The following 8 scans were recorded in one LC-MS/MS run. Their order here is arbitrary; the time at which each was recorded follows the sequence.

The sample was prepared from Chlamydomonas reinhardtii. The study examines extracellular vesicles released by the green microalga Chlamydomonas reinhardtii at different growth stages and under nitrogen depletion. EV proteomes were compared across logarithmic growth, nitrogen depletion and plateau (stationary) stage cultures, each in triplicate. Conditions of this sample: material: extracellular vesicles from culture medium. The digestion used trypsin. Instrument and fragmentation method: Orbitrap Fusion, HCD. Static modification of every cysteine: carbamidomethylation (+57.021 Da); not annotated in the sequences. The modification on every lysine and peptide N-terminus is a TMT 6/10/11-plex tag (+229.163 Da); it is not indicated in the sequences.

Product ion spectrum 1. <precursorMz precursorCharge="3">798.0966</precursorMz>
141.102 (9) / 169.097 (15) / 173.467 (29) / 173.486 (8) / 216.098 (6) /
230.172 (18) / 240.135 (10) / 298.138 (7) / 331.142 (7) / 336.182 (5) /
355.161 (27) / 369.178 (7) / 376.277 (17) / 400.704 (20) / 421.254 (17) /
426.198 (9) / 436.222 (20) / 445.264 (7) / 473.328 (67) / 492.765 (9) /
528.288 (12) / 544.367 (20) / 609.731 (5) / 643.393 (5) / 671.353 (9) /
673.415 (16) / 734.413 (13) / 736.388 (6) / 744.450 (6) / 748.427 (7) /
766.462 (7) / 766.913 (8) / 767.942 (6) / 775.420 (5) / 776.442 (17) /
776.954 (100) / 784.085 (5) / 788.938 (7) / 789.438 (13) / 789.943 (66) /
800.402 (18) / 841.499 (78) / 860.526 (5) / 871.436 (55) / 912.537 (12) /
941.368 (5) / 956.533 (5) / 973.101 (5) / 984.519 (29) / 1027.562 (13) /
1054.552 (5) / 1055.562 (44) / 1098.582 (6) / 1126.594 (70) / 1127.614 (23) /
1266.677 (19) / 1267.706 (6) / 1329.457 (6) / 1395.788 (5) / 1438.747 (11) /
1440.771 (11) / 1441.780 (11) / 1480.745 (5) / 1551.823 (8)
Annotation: y1 +K (376.277), y2 +P (473.328), y3 +A (544.367), y4 +E (673.415), y5 +A (744.450), y6 +P (841.499), y6 2+ (421.254), y7 +A (912.537), y8 +D (1027.562), y11 +PAA (1266.677), b2 +TN (445.264), b4 +PE (671.353), b5 +E (800.402), b6 +A (871.436), b7 +I (984.519), b8 +A (1055.562), b9 +A (1126.594), b13 (1480.745), a7 (956.533), internal AP-CO (141.102), internal AP (169.097), internal AAP (240.135), internal PAE (298.138), internal PAAD (355.161), internal APAE (369.178), internal PAADA (426.198), tag ion (230.172)
Candidate sequences:
* TNPEEAIAAPAADAPAEAPK (prob. 99%)
Retention time: 21.3 min

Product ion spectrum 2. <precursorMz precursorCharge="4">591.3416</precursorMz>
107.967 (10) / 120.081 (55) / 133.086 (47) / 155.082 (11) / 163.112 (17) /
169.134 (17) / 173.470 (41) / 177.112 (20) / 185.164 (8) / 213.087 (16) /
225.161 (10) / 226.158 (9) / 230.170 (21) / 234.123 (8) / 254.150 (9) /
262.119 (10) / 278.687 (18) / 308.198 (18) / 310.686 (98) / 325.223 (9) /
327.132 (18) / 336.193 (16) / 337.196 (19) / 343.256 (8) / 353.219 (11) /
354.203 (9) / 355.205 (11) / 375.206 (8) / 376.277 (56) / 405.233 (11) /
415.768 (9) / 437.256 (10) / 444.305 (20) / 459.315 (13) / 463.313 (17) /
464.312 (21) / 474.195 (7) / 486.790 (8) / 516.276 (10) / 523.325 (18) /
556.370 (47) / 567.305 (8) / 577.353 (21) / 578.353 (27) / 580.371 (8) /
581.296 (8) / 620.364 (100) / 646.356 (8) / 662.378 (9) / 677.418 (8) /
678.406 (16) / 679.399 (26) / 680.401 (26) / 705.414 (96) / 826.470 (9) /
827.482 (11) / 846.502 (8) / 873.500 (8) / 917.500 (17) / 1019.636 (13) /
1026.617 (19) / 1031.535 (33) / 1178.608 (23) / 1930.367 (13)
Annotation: y1 +K (376.277), y3 +PM(ox) (620.364), y3 2+ (310.686), y6 +GPV (873.500), y6 2+ (437.256), y7 2+ +V (486.790), b2 +TI (444.305), b4 +FN (705.414), b6 +PD (917.500), b7 +N (1031.535), b8 +F (1178.608), y2-CH4SO (459.315), y3-CH4SO (556.370), y3-CH4SO 2+ (278.687), a4 (677.418), internal VGP (254.150), internal NPD (327.132), internal VVGP (353.219), internal IFN (375.206), internal FNPD (474.195), imm. F (120.081), tag ion (230.170)
Candidate sequences:
* TIFNPDNFIVVGPVPM(ox)K (prob. 90%)
Retention time: 35.9 min

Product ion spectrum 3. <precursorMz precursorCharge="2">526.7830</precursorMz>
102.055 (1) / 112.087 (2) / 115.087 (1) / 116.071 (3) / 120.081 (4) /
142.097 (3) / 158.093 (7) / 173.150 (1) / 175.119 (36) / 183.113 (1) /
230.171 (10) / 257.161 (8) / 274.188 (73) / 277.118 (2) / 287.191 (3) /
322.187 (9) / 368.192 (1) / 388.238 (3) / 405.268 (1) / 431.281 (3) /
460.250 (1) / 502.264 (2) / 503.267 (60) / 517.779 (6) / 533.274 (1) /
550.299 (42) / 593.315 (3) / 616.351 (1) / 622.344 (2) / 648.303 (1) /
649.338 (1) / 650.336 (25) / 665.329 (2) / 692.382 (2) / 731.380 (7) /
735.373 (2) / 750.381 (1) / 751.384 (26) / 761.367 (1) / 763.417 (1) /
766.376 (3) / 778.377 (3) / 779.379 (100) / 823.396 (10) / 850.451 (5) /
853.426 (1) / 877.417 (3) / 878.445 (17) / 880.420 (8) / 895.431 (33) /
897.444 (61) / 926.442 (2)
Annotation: y1 +R (175.119), y2 +V (274.188), y4 +FE (550.299), y5 +D (665.329), y6 +T (766.376), b1 +G (287.191), b2 +T (388.238), b3 +D (503.267), b4 +F (650.336), b5 +E (779.379), b6 +V (878.445), y1-NH3 (158.093), y2-NH3 (257.161), y4-NH3 (533.274), y5-NH3 (648.303), b5-H2O (761.367), a4 (622.344), a5 (751.384), a6 (850.451), precursor-H2O 2+ (517.779), internal FE (277.118), imm. E (102.055), imm. R-NH3 (112.087), imm. F (120.081), tag ion (230.171)
Candidate sequences:
* GTDFEVR (prob. 99%)
Retention time: 12.8 min

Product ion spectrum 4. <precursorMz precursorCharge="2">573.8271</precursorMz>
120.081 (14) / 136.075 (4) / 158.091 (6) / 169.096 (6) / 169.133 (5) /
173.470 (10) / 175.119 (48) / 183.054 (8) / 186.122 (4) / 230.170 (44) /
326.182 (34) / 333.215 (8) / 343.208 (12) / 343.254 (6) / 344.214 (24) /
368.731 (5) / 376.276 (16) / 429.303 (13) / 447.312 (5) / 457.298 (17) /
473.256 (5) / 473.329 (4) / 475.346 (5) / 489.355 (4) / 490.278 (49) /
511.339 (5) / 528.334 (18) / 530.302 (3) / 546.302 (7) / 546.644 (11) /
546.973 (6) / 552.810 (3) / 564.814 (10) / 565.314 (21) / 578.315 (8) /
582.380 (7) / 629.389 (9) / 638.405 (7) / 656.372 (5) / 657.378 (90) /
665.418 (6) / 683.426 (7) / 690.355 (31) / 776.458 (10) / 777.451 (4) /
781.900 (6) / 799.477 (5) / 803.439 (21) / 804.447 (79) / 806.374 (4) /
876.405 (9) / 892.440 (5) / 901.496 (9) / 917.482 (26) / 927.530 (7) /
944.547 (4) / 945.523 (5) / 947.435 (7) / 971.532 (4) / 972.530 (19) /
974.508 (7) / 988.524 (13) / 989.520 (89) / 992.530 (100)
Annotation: y1 +R (175.119), y3 +PA (343.208), y4 +F (490.278), y6 +AE (690.355), y7 +I (803.439), b1 +N (344.214), b2 +I (457.298), b3 +A (528.334), b4 +E (657.378), b5 +F (804.447), b6 +P (901.496), b7 +A (972.530), y1-NH3 (158.091), y3-NH3 (326.182), y4-NH3 (473.256), a2 (429.303), a7 (944.547), precursor-NH3 2+ (565.314), internal PA (169.096), imm. F (120.081), tag ion (230.170)
Candidate sequences:
* NIAEFPAR (prob. 99%)
Retention time: 16.9 min

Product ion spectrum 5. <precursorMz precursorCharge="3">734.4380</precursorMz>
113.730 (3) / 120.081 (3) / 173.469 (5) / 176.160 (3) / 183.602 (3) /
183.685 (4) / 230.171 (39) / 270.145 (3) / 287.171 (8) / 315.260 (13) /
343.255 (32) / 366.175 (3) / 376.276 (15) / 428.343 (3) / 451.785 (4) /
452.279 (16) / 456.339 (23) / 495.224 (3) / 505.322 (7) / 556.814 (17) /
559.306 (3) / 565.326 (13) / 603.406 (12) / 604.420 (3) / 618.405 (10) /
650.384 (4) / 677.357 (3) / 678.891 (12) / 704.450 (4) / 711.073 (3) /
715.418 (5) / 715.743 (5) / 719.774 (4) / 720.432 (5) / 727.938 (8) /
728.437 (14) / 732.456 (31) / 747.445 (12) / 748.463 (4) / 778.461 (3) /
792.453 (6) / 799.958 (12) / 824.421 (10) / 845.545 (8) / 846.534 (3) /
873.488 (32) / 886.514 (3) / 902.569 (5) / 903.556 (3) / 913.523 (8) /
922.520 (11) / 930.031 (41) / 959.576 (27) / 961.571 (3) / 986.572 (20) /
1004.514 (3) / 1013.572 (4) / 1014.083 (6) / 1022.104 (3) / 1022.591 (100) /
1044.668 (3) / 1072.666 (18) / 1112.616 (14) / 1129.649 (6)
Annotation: y1 +K (376.276), y2 +E (505.322), y3 +L (618.405), y4 +E (747.445), y5 +R (903.556), y5 2+ (452.279), y7 +PE (1129.649), y7 2+ (565.326), y9 2+ +GI (650.384), y10 2+ +G (678.891), y12 2+ +EL (799.958), y13 2+ +F (873.488), y14 2+ +L (930.031), b1 +L (343.255), b2 +L (456.339), b3 +F (603.406), b4 +E (732.456), b5 +L (845.545), b6 +G (902.569), b7 +G (959.576), b8 +I (1072.666), b11 2+ +PER (727.938), b12 2+ +E (792.453), b14 2+ +LE (913.523), y5-NH3 (886.514), y7-NH3 (1112.616), y7-NH3 2+ (556.814), a1 (315.260), a2 (428.343), a8 (1044.668), precursor-H2O 3+ (728.437), imm. F (120.081), tag ion (230.171)
Candidate sequences:
* LLFELGGIPERELEK (prob. 99%)
Retention time: 34.9 min

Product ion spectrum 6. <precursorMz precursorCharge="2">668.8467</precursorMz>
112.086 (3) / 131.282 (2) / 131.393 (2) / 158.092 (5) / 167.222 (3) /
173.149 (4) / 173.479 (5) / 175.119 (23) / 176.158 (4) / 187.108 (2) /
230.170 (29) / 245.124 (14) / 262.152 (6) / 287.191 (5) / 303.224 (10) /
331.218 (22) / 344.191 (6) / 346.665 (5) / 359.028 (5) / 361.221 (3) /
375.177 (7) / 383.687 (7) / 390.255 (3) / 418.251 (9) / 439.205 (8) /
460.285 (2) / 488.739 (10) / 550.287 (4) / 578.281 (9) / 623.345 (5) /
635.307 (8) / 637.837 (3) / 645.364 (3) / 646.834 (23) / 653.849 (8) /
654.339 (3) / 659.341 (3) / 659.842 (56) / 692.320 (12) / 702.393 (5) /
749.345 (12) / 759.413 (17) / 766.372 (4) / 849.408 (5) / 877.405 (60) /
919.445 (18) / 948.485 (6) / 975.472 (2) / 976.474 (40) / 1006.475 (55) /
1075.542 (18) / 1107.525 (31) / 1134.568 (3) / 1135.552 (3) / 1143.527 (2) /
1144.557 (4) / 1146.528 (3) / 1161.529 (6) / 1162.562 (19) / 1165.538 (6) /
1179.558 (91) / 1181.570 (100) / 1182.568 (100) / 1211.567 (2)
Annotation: y1 +R (175.119), y2 +S (262.152), y3 +V (361.221), y4 +V (460.285), y6 +GQ (645.364), y7 +G (702.393), y8 +G (759.413), y9 +C (919.445), y10 +S (1006.475), b1 +T (331.218), b2 +S (418.251), b3 +C (578.281), b4 +G (635.307), b5 +G (692.320), b6 +G (749.345), b7 +Q (877.405), b8 +V (976.474), b9 +V (1075.542), y1-NH3 (158.092), y2-NH3 (245.124), y3-NH3 (344.191), b10-H2O (1144.557), a1 (303.224), a2 (390.255), a3 (550.287), a7 (849.408), a8 (948.485), precursor-H2O 2+ (659.842), internal VS (187.108), imm. R-NH3 (112.086), tag ion (230.170)
Candidate sequences:
* TSCGGGQVVSR (prob. 99%)
Retention time: 6.4 min

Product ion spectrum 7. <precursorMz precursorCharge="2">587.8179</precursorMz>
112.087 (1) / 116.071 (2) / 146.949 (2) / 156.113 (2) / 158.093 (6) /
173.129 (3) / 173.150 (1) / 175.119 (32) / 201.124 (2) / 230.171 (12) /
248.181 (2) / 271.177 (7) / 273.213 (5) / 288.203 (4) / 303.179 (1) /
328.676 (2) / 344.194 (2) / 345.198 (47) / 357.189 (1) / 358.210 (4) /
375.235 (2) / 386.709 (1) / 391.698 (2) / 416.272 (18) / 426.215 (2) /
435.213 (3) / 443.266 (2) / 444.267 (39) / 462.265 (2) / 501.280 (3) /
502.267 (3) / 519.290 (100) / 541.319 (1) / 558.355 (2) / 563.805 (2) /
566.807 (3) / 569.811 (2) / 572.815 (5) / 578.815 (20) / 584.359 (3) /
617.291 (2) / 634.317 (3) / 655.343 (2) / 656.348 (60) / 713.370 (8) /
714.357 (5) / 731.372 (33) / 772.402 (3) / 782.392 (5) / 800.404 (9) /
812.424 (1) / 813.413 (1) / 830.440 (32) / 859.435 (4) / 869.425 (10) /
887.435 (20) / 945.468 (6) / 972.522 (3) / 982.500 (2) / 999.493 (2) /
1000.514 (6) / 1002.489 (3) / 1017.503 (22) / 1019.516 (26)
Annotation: y1 +R (175.119), y2 +I (288.203), y3 +S (375.235), y4 +S (462.265), y5 +G (519.290), y6 +D (634.317), y7 +P (731.372), y8 +V (830.440), b1 +D (345.198), b2 +V (444.267), b3 +P (541.319), b4 +D (656.348), b5 +G (713.370), b6 +S (800.404), b7 +S (887.435), b8 +I (1000.514), y1-NH3 (158.093), y2-NH3 (271.177), y3-NH3 (358.210), y5-H2O (501.280), y5-NH3 (502.267), y6-NH3 (617.291), y8-H2O (812.424), y8-NH3 (813.413), b6-H2O (782.392), b7-H2O (869.425), b8-H2O (982.500), a2 (416.272), a6 (772.402), a7 (859.435), a8 (972.522), precursor-H2O 2+ (578.815), internal SI-CO (173.129), internal SI (201.124), imm. R-NH3 (112.087), tag ion (230.171)
Candidate sequences:
* DVPDGSSIR (prob. 99%)
Retention time: 10.6 min

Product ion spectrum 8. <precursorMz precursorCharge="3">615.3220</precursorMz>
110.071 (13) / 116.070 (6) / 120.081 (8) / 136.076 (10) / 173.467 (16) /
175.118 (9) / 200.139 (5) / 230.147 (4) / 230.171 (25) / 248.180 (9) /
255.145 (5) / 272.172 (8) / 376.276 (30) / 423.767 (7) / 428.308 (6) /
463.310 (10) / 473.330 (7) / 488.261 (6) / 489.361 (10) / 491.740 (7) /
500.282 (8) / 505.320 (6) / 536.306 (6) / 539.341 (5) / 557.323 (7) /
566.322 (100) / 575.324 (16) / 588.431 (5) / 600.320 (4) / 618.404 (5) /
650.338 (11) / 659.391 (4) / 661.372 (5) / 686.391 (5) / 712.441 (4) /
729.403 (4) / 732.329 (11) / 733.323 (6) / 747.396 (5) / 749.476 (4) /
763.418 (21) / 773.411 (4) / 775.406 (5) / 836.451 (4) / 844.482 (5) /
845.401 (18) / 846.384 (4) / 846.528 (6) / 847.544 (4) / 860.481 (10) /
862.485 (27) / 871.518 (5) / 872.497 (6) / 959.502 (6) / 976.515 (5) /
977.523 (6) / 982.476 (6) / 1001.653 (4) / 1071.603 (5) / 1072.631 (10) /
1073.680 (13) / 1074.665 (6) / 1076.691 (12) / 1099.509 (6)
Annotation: y1 +R (175.118), y5 (488.261), y7 +ED (732.329), y8 +I (845.401), y9 +H (982.476), y9 2+ (491.740), b4 (650.338), b5 +I (763.418), b6 +V (862.485), b7 2+ +H (500.282), b6-H2O (844.482), imm. H (110.071), imm. F (120.081), tag ion (230.171)
Candidate sequences:
* GSFEIVHIEDAAGNR (prob. 99%)
Retention time: 22.7 min